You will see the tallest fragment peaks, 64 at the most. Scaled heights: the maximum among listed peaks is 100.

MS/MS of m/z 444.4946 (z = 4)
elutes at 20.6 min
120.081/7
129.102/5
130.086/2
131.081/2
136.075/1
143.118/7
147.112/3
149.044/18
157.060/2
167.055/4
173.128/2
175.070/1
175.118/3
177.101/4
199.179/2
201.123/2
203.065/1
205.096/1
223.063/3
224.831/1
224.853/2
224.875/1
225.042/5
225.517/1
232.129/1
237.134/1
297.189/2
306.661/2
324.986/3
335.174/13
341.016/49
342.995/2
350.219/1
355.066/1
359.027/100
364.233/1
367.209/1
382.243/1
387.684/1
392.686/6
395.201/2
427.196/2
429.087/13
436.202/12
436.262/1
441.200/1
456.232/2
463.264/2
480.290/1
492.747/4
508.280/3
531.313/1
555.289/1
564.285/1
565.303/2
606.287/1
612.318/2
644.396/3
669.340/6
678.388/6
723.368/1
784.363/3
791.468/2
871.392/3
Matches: {"GTVHLIGLLSDGGVH[+57.0215]SR": 0.75}
Observed mass: 1773.949 Da
Fragment matches: a2 = 131.081; y1 = 175.118; y5++ = 306.661; y6++ = 335.174; internal VHL = 350.219; internal HLI = 364.233; a4 = 367.209; y7++ = 392.686; b4 = 395.201; y8-H2O++ = 427.196; y8++ = 436.202; y3 = 456.232; a5 = 480.290; y9++ = 492.747; b5 = 508.280; y4 = 555.289; y5 = 612.318; y6 = 669.340; b7 = 678.388; y7 = 784.363; b8 = 791.468; y8 = 871.392

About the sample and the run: This sample is of Arabidopsis thaliana origin. Recorded for this sample: material: anthers; time: flower stage 12-15; extract: immunoprecipitate. The peptides result from digestion with trypsin. MS2 spectra: HCD, acquired on LTQ.